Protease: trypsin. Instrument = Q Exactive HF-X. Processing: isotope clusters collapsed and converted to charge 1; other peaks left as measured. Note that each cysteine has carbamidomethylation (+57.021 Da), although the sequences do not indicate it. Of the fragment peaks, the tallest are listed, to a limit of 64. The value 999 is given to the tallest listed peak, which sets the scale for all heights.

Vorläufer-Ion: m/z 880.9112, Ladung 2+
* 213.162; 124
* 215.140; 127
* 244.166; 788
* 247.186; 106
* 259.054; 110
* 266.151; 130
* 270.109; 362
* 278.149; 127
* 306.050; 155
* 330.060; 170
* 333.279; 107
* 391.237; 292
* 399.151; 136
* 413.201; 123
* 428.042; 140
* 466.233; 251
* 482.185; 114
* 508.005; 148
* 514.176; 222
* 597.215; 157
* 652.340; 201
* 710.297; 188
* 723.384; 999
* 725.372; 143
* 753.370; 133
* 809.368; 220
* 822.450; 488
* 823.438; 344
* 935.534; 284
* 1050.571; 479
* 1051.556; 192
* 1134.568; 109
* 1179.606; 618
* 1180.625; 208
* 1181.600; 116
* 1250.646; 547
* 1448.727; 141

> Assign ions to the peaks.
213.162 -> LV internal, 215.140 -> b2, 244.166 -> y2, 391.237 -> y3, 413.201 -> b4-H3PO4, 652.340 -> y5, 723.384 -> y6, 822.450 -> y7, 935.534 -> y8, 1050.571 -> y9, 1179.606 -> y10, 1250.646 -> y11, 1448.727 -> y13-H3PO4

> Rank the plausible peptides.
#1 ITS[Phospho]EAEDLVANFFPK (95%)

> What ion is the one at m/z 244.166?
m/z 244.166 corresponds to y2, i.e. the last 2 residues (PK), charge 1+.

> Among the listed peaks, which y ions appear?
y2, y3, y5, y6, y7, y8, y9, y10 and y11.

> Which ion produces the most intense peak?
That peak, m/z 723.384, is y6: the last 6 residues (ANFFPK), charge 1+.